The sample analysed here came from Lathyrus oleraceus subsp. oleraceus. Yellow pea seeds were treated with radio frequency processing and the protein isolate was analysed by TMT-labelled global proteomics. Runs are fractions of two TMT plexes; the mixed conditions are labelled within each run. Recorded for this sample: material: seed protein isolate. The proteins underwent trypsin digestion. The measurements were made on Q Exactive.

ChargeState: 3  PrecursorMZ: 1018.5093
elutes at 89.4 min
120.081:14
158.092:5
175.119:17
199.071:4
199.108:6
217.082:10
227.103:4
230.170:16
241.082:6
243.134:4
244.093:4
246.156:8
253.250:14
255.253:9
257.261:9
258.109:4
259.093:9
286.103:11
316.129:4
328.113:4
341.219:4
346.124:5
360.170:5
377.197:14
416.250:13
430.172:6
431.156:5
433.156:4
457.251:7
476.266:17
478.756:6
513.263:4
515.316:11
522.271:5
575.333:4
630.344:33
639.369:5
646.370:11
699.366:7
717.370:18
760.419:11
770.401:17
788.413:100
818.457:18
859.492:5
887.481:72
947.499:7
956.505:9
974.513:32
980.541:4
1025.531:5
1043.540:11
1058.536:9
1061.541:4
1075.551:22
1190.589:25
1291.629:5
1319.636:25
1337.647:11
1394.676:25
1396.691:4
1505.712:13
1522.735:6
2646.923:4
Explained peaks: 175.119 is y1; 246.156 is y2; 377.197 is y3; 476.266 is y4; 575.333 is y5; 646.370 is y6; 818.457 is y8; 947.499 is y9; 1075.551 is y10; 1337.647 is y12; 1394.676 is y13; 1522.735 is y14; 416.250 is b1; 515.316 is b2; 630.344 is b3; 717.370 is b4; 788.413 is b5; 887.481 is b6; 974.513 is b7; 1061.541 is b8; 1190.589 is b9; 1319.636 is b10; 158.092 is y1-NH3; 360.170 is y3-NH3; 1058.536 is y10-NH3; 1505.712 is y14-NH3; 699.366 is b4-H2O; 770.401 is b5-H2O; 956.505 is b7-H2O; 1043.540 is b8-H2O; 760.419 is a5; 859.492 is a6; 1291.629 is a10; 199.071 is SE-H2O internal; 217.082 is SE internal; 241.082 is EE-H2O internal; 243.134 is EL internal; 244.093 is DQ internal; 258.109 is QE internal; 259.093 is EE internal; 328.113 is SEE-H2O internal; 341.219 is LVQ internal; 346.124 is SEE internal; 433.156 is SSEE internal; 120.081 is immonium F; 230.170 is cleaved tag
Match: (tmt)-WVDSAVSSEELVQGFDQETAAVVMAR
P(correct): 99%
Modifications: a TMT 6/10/11-plex tag on the N-terminus
Elemental formula: C130[13C]4H210N33[15N]O45S
Share of listed intensity explained: 86%
Bonds covered: 22 of 25
Protein: Protein transport protein SEC23 (KIW84_052933, A0A9D4WRD7)
Protein positions: 502-527
Organism: Pisum sativum
Order not shown by the fragments: L11-V12, F15-D16, T19-A20